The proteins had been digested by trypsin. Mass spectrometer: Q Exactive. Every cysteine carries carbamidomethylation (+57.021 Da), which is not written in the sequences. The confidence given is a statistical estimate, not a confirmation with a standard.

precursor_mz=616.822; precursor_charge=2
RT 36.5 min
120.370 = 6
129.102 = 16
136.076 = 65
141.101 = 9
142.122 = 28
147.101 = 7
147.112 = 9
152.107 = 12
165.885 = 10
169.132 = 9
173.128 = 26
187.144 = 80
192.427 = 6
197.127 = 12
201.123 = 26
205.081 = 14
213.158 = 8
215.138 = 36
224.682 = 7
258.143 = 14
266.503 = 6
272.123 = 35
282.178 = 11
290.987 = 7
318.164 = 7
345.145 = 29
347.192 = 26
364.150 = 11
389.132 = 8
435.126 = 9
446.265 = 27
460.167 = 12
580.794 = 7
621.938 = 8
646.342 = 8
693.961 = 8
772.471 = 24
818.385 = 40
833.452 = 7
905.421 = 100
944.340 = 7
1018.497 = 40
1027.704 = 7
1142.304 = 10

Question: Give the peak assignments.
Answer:
- y1, 147.112
- y3, 347.192
- y4, 446.265
- y6, 646.342
- y8, 818.385
- y9, 905.421
- y10, 1018.497
- b2, 215.138
- y1-H2O, 129.102
- y2-H2O, 258.143
- b2-H2O, 197.127
- a2, 187.144
- IS-CO internal, 173.128
- IS internal, 201.123
- SGDE internal, 389.132

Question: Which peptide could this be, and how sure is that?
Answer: LTISGDEAVAEK - very strong

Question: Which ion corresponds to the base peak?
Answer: The annotation at m/z 905.421 is y9, which stands for the last 9 residues (SGDEAVAEK), charge 1+.